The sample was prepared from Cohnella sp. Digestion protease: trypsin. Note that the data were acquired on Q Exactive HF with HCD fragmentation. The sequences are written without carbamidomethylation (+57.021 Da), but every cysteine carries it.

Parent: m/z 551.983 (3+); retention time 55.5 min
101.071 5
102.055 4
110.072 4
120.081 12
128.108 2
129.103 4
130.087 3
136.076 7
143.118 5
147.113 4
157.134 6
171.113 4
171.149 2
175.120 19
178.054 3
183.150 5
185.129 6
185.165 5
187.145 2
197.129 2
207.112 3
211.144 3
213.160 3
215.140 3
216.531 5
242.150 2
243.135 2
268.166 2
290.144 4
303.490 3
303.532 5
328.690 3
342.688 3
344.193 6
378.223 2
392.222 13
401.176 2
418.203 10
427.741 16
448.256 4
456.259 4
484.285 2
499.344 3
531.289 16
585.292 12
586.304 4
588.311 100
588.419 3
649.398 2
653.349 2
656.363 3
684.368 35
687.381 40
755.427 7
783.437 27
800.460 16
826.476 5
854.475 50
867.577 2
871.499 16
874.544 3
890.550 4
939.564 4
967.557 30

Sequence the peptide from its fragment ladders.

The precursor has m/z 551.983 and charge 3+, which gives a neutral mass of 1652.927 Da.

y fragments, read from the C-terminus, starting with one water and one proton (19.018):
y1 175.120: +156.102 = R
y2 290.144: +115.024 = D
y3 418.203: +128.059 = Q
y4 531.289: +113.086 = L/I
y5 588.311: +57.022 = G
y6 687.381: +99.070 = V
y7 800.460: +113.079 = L/I
y8 871.499: +71.039 = A
Interval from the last y ion to the full peptide (MH+): 782.44 = a gap of unknown composition

The b ladder begins at 1.007 (a proton) and is read from the N-terminus:
b? 456.259: +455.252 = a gap of unknown composition
b? 684.368: +228.109 = a gap that may be D + L/I, or E + V, or M + P (this step gives no order)
b? 783.437: +99.069 = V
b? 854.475: +71.038 = A
b? 967.557: +113.082 = L/I

From these steps alone: [455.252][228.109]VALVGLQDR. I and L are not distinguished.

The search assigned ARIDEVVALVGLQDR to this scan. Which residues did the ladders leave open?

ARID weighs 455.249, for the gap of 455.252.
EV weighs 228.111, for the gap of 228.109.
The whole peptide comes to 1652.921 Da, against 1652.927 measured.

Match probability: 99%
Matched peaks: Q immonium (101.07), E immonium (102.06), VA-CO internal (143.12), AL-CO internal (157.13), VA internal (171.11), y1 (175.12), AL internal (185.13), LV-CO internal (185.17), LV internal (213.16), LQ internal (242.15), y2 (290.14), b6++ (342.69), y6++ (344.19), b7++ (392.22), y3-NH3 (401.18), y3 (418.20), b8++ (427.74), b4 (456.26), b9++ (484.29), y4 (531.29), y5 (588.31), b6 (684.37), y6 (687.38), b7 (783.44), y7 (800.46), a8 (826.48), b8 (854.48), y8 (871.50), a9 (939.56), b9 (967.56)